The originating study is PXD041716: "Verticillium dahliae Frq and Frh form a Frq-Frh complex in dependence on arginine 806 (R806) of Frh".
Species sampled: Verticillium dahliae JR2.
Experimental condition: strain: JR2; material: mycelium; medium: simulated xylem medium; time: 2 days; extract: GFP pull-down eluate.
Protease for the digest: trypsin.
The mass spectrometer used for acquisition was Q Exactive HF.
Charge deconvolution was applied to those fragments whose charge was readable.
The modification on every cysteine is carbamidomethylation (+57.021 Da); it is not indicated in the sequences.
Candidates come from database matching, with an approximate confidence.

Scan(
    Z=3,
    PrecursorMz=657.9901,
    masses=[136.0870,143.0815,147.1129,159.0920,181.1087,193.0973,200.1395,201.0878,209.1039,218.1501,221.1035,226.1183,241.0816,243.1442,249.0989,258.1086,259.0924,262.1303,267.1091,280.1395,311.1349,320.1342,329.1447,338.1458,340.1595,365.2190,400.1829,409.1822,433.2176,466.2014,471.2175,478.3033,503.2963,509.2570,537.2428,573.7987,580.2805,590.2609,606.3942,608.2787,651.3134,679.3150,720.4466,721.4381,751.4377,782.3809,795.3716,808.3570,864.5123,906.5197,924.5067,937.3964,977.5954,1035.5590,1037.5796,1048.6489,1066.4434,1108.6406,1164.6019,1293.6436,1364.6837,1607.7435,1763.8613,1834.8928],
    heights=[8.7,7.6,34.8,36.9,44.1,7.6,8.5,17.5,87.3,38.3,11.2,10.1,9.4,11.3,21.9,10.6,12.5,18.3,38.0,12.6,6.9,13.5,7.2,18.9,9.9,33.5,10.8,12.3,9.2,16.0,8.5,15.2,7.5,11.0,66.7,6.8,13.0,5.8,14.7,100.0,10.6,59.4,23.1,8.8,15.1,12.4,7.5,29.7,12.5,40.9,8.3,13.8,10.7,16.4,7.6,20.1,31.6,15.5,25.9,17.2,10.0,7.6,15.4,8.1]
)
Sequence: HAAEGAAAEEEWNKLFAK
Confidence: 99%
Calculated mass: 1970.9486 Da | Mass error: -0.1 ppm | Share of listed intensity explained: 76% | Cleavages seen: 17 of 17 | Protein match: Transketolase (BJF96_g2608, A0A2J8FS45) | Observed mass: 1970.948 Da | Residues whose order the peaks leave open: none
Identified fragments: [(143.0815, "int AA"), (147.1129, "y(1)"), (159.0920, "Imm-W"), (181.1087, "a(2)"), (200.1395, "y(2)-H2O"), (201.0878, "int AE"), (209.1039, "b(2)"), (218.1501, "y(2)"), (241.0816, "int EE-H2O"), (243.1442, "int NK"), (258.1086, "int AEG"), (259.0924, "int EE"), (262.1303, "b(3)-H2O"), (280.1395, "b(3)"), (329.1447, "int AAEG"), (340.1595, "b(8)++"), (365.2190, "y(3)"), (409.1822, "b(4)"), (466.2014, "b(5)"), (478.3033, "y(4)"), (503.2963, "int NKLF"), (537.2428, "b(6)"), (573.7987, "y(9)-H2O++"), (580.2805, "a(7)"), (590.2609, "b(7)-H2O"), (606.3942, "y(5)"), (608.2787, "b(7)"), (679.3150, "b(8)"), (720.4466, "y(6)"), (795.3716, "b(15)-H2O++"), (808.3570, "b(9)"), (906.5197, "y(7)"), (937.3964, "b(10)"), (1035.5590, "y(8)"), (1066.4434, "b(11)"), (1164.6019, "y(9)"), (1293.6436, "y(10)"), (1364.6837, "y(11)"), (1607.7435, "b(15)"), (1763.8613, "y(16)"), (1834.8928, "y(17)")]